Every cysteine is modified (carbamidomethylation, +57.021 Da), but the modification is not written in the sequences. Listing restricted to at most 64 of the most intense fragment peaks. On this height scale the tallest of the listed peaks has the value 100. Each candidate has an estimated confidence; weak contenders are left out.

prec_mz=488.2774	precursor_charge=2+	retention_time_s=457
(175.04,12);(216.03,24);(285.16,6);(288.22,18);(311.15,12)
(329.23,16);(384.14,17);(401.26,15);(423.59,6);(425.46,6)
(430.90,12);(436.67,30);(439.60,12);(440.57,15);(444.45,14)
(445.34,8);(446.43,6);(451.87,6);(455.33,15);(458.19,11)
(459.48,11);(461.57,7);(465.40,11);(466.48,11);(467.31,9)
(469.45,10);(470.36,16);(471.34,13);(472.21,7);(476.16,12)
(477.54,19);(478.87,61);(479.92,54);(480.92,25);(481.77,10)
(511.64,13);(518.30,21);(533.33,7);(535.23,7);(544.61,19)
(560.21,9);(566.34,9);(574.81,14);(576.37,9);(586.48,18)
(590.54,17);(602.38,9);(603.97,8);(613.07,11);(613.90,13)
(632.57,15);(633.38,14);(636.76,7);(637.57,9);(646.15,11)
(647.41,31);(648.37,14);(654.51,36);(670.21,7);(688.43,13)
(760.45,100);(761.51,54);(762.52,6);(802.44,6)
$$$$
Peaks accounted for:
y1 +R: 175.04
y2 +L: 288.22
y4 +TE: 518.30
y5 +E: 647.41
y6 +I: 760.45
b2 +SK: 216.03
b3 +I: 329.23
b4 +E: 458.19
b6 +TE: 688.43
b3-H2O: 311.15
b6-H2O: 670.21
prec-H2O^2: 478.87
y5 isotope: 648.37
y6 isotope: 761.51
Interpretation: SKIETELR [0.98]
Elemental formula: C41H74N12O15
Calculated mass: 974.5397 Da
Cleavages seen: 5 of 7
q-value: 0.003
Residues whose order the peaks leave open: S1-K2, T5-E6

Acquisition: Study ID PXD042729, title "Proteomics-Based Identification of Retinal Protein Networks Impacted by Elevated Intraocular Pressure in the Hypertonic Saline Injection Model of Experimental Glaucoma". The biological material was derived from Rattus norvegicus. Retinal protein extraction, reduction, alkylation and trypsin digestion; nanoLC on a 15 cm EASY-Spray PepMap C18 column with a 2 h gradient; data-dependent CID MS/MS on an LTQ Orbitrap Velos Pro; two technical repeats per sample. Sample details: strain: Brown Norway; material: retina; health: ocular hypertension; treatment: hypertonic saline episcleral vein injection; time: 3 weeks after ocular hypertension. The proteins underwent trypsin digestion. The measurements were made on LTQ Orbitrap Velos. The fragment scans are low resolution (about ±0.5 m/z).